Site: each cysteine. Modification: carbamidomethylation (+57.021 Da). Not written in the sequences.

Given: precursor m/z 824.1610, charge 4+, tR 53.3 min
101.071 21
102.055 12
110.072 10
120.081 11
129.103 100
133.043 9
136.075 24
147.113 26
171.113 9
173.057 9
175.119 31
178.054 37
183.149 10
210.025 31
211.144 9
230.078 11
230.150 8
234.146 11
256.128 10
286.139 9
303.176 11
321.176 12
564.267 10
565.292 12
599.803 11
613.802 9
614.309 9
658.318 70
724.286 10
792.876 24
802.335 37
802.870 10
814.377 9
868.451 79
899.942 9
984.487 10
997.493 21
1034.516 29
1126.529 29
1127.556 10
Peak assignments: 175.119 is y1 | 303.176 is y2 | 658.318 is y5 | 868.451 is y7 | 997.493 is y8 | 1126.529 is y9 | 984.487 is y16(2+) | 173.057 is b2 | 230.078 is b3 | 564.267 is b11(2+) | 613.802 is b12(2+) | 101.071 is imm. Q | 102.055 is imm. E | 614.309 is b12(2+) 13C
Best candidate: DGGDKKEPTQAVVEEQVLDKEEPLPEEQR at M+1 90%
Formula: C139H226N38O54
Intensity explained: 41%
Bond coverage: 11 of 28
Neutral mass: 3292.615 Da (M+1 peak)

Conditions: Sample origin: Homo sapiens. The sample: material: colon tissue; method: LC-MS/MS, Q Exactive HF. Digestion of the proteins employed trypsin. The fragmentation method was HCD.